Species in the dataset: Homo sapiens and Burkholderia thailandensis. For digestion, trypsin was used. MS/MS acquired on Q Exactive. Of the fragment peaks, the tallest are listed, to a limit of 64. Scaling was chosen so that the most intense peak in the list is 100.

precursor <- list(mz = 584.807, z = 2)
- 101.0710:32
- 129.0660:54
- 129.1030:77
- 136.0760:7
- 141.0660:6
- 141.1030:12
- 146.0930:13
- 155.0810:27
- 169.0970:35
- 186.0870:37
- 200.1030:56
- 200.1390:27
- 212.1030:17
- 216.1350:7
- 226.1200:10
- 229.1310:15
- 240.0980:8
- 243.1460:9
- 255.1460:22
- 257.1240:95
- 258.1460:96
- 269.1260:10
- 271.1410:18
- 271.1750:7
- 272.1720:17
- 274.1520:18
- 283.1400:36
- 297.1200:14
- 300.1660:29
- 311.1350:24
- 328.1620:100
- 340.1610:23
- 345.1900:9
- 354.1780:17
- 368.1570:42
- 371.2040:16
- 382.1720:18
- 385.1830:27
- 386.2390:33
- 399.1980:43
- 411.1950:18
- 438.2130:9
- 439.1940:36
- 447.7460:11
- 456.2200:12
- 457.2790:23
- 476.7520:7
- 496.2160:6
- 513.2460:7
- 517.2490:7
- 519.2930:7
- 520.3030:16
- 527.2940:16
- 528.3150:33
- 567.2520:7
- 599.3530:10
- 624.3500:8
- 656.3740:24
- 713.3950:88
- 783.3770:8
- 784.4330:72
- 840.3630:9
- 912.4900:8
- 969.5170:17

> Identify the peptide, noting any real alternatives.
* GAAGQAGGAAAKPAA [firm, 99%]

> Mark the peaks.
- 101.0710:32 [a2]
- 129.0660:54 [b2]
- 129.1030:77 [none]
- 136.0760:7 [none]
- 141.0660:6 [none]
- 141.1030:12 [int. PA-CO]
- 146.0930:13 [none]
- 155.0810:27 [none]
- 169.0970:35 [int. PA]
- 186.0870:37 [int. GQ]
- 200.1030:56 [b3]
- 200.1390:27 [int. AK]
- 212.1030:17 [none]
- 216.1350:7 [none]
- 226.1200:10 [none]
- 229.1310:15 [a4]
- 240.0980:8 [none]
- 243.1460:9 [none]
- 255.1460:22 [none]
- 257.1240:95 [b4]
- 258.1460:96 [y3]
- 269.1260:10 [none]
- 271.1410:18 [int. GAAA]
- 271.1750:7 [int. AAK]
- 272.1720:17 [none]
- 274.1520:18 [none]
- 283.1400:36 [none]
- 297.1200:14 [none]
- 300.1660:29 [none]
- 311.1350:24 [none]
- 328.1620:100 [int. AAGQ]
- 340.1610:23 [none]
- 345.1900:9 [none]
- 354.1780:17 [none]
- 368.1570:42 [b5-NH3]
- 371.2040:16 [none]
- 382.1720:18 [none]
- 385.1830:27 [b5]
- 386.2390:33 [y4]
- 399.1980:43 [none]
- 411.1950:18 [none]
- 438.2130:9 [b6-H2O]
- 439.1940:36 [b6-NH3]
- 447.7460:11 [none]
- 456.2200:12 [b6]
- 457.2790:23 [y5]
- 476.7520:7 [y12-NH3²⁺]
- 496.2160:6 [b7-NH3]
- 513.2460:7 [b7]
- 517.2490:7 [none]
- 519.2930:7 [none]
- 520.3030:16 [none]
- 527.2940:16 [none]
- 528.3150:33 [y6]
- 567.2520:7 [none]
- 599.3530:10 [y7]
- 624.3500:8 [none]
- 656.3740:24 [y8]
- 713.3950:88 [y9]
- 783.3770:8 [b11]
- 784.4330:72 [y10]
- 840.3630:9 [none]
- 912.4900:8 [y11]
- 969.5170:17 [y12]